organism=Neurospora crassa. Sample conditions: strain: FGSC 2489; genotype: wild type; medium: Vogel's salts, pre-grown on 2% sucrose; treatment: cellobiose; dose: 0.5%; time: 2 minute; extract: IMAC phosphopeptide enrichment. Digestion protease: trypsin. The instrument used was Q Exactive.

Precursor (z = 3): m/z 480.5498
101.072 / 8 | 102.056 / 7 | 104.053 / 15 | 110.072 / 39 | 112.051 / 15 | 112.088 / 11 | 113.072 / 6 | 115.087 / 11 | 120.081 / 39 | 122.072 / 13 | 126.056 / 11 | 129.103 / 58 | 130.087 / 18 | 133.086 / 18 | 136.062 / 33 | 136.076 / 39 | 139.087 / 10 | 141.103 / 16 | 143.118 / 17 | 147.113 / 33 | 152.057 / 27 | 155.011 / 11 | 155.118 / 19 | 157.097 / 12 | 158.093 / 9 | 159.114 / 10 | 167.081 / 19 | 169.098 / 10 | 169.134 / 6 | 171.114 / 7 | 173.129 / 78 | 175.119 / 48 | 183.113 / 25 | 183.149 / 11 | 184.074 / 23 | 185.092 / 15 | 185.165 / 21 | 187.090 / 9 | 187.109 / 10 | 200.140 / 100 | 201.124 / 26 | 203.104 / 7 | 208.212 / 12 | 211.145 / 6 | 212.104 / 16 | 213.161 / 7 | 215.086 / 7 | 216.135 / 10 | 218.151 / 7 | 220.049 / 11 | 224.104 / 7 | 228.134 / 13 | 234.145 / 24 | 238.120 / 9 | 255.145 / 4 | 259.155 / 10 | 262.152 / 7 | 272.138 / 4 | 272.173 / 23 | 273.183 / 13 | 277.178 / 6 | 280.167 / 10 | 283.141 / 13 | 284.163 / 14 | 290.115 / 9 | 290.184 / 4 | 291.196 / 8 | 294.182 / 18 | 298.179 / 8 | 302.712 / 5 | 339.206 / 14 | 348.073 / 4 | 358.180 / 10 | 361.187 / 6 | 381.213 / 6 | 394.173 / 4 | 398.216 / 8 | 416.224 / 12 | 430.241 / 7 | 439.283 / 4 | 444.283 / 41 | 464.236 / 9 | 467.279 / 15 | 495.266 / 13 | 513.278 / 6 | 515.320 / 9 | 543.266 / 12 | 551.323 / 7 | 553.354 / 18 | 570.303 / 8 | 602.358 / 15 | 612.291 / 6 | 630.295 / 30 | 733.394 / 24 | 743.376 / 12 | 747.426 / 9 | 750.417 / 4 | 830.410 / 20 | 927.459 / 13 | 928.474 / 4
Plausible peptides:
#1 S(ph)LTMPSLSGSHSR 50%
#2 SLT(ph)MPSLSGSHSR 45%
Localization is not certain.
Source protein: PX domain-containing protein (NCU04585, Q1K654); Position in protein: 893-905; Taxon: Neurospora crassa
Annotation for the leading candidate: [(104.05, "imm M"), (110.07, "imm H"), (112.09, "imm R-NH3"), (158.09, "y1-NH3"), (175.12, "y1"), (183.11, "b2-H3PO4"), (262.15, "y2"), (272.14, "y5²⁺"), (284.16, "b3-H3PO4"), (464.24, "y9²⁺"), (543.27, "y5"), (612.29, "y6-H2O"), (630.30, "y6"), (743.38, "y7"), (830.41, "y8"), (927.46, "y9")]